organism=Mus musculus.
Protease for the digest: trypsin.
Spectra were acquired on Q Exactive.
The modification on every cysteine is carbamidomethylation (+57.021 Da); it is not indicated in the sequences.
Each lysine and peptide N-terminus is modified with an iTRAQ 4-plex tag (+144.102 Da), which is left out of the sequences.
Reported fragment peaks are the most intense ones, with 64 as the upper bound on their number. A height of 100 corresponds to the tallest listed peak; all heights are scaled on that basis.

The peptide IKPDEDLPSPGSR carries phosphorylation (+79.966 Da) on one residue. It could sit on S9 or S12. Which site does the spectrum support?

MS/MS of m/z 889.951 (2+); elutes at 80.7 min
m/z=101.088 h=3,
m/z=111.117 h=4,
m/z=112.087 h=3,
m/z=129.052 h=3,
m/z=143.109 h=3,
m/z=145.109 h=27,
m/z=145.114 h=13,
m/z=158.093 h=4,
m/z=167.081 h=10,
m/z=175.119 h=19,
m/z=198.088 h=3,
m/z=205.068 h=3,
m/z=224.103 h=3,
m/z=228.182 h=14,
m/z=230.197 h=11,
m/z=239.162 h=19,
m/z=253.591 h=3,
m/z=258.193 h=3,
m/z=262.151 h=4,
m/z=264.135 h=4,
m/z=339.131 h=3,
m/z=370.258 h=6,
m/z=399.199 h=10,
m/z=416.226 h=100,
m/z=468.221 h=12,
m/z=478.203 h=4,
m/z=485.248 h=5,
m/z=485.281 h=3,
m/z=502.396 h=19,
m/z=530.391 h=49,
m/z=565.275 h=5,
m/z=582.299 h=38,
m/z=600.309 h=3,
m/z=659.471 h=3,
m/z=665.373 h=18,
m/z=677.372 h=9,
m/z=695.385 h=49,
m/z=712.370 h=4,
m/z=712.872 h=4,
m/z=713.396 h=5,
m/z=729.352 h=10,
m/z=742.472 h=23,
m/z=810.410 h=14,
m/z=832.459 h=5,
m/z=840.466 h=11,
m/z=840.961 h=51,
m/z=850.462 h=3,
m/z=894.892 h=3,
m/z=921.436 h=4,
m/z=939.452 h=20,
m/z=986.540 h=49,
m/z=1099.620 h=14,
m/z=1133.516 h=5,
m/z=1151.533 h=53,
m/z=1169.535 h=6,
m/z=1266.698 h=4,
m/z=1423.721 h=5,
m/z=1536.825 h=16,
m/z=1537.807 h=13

Fits S9, not S12: y2 at 262.151 and y4 at 416.226. S9 is the modified position, so the peptide reads IKPDEDLPS[+79.9663]PGSR.

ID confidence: near certain, 99%
What each peak is: [(112.09, "R-NH3 immonium"), (145.11, "intact tag"), (158.09, "y1-NH3"), (175.12, "y1"), (230.20, "a1"), (258.19, "b1"), (262.15, "y2"), (370.26, "int. KP"), (399.20, "y4-NH3"), (416.23, "y4"), (485.25, "y5-H3PO4"), (485.28, "int. KPD"), (502.40, "a2"), (530.39, "b2"), (582.30, "y6-H3PO4"), (695.39, "y7-H3PO4"), (712.37, "y12-H3PO4(2+)"), (712.87, "y12-H3PO4(2+) iso1"), (742.47, "b4"), (810.41, "y8-H3PO4"), (840.96, "parent-H3PO4(2+)"), (939.45, "y9-H3PO4"), (986.54, "b6"), (1099.62, "b7"), (1151.53, "y11-H3PO4"), (1423.72, "y12-H3PO4")]